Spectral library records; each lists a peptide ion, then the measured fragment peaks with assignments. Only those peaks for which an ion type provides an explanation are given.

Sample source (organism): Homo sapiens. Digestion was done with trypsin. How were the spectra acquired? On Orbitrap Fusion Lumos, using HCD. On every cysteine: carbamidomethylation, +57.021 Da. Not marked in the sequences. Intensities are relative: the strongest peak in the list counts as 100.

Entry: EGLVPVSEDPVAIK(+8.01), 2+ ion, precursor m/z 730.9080
[137.1162, 3] y1-H2O+
[155.1273, 4] y1+
[169.0608, 6] b2-H2O+
[169.1334, 10] int. VP-CO
[185.0918, 4] int. DP-CO
[187.0714, 16] b2+
[197.1282, 8] int. VP
[213.0870, 6] int. DP
[272.1618, 5] a3+
[282.1454, 7] b3-H2O+
[284.1619, 3] int. PVS
[300.1561, 49] b3+
[312.1561, 4] int. DPV
[339.2491, 3] y3+
[371.2304, 9] a4+
[399.2262, 6] b4+
[413.2062, 2] int. PVSE
[528.2319, 9] int. PVSED
[531.8019, 15] y10++
[535.3712, 24] y5+
[650.3985, 3] y6+
[779.4342, 4] y7+
[866.4743, 22] y8+
[965.5350, 5] y9+
[1062.5948, 100] y10+
[1161.6595, 4] y11+
Estimated confidence: 99%